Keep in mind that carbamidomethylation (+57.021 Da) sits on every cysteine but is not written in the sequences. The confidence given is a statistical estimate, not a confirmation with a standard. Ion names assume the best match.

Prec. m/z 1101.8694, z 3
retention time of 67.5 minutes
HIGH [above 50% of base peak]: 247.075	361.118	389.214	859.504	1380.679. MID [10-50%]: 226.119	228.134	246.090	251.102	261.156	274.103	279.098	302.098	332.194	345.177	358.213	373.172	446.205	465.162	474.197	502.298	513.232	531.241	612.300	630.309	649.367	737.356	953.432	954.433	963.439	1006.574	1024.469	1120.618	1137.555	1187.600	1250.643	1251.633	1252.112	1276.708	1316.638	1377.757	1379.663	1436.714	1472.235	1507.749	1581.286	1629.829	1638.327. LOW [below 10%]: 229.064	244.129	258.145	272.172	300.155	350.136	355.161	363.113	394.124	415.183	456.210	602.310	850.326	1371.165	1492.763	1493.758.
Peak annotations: none made
Putative peptide: unidentified
Neutral mass: 3302.586 Da

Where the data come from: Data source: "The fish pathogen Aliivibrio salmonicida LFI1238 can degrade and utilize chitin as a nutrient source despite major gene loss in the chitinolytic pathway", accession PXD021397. organism=Aliivibrio salmonicida LFI1238. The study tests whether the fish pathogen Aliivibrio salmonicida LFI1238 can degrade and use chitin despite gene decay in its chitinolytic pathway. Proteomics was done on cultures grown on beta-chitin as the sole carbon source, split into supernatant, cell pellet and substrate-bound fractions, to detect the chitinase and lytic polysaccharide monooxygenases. Sample details: strain: LFI1238; medium: minimal medium with 1% beta-chitin as sole carbon source; time: mid-exponential phase. Digestion was done with trypsin. Mass spectrometer Q Exactive, fragmentation HCD.